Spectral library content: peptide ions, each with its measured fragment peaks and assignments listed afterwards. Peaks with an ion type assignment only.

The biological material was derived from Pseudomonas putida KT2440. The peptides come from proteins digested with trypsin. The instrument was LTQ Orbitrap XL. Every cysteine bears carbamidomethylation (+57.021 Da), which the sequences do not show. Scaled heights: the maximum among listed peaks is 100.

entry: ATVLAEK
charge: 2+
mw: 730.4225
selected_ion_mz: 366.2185
productMz: [72.081,84.081,86.097,129.102,130.086,145.097,147.113,173.092,185.165,213.160,254.148,258.144,276.154,347.193,460.276,559.345,660.396]
rel_int: [100,37,79,41,36,60,62,47,55,12,5,9,10,34,53,54,5]
label: ["imm(V)","imm(K-17)","imm(L/I)","y1-18","y1-17","a2","y1","b2","VL-28 internal","VL internal","b3-18","y2-18","y2","y3","y4","y5","y6"]
Conf.: good, 95%
Not ruled out: ATVIAEK [speculative, 5%]

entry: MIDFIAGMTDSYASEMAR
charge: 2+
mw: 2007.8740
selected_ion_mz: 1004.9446
productMz: [175.119,217.137,245.131,263.102,360.159,376.186,479.232,507.227,914.400,1130.481,1261.515,1318.535,1389.579,1502.656]
rel_int: [14,18,10,4,50,18,10,28,15,32,13,80,100,15]
label: ["y1","a2","b2","DF internal","b3","IDF internal","a4","b4","y8","y10","y11","y12","y13","y14"]
Conf.: firm, 99%

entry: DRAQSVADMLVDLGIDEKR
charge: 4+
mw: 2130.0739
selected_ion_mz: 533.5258
productMz: [175.118,247.075,303.215,318.111,415.741,471.232,473.252,522.786,530.269,540.253,547.284,558.261,579.329,629.339,657.331,717.388,728.360,830.471,843.395,945.500,1044.572]
rel_int: [40,15,14,16,13,23,25,46,14,45,22,100,31,14,45,91,23,33,59,87,38]
label: ["y1","DM internal","y2","ADM internal","y7^2","b4","y8^2","y9^2","a5","b5-18","y4","b5","y10^2","a6","b6","y6","b7","y7","b8","y8","y9"]
Conf.: firm, 99%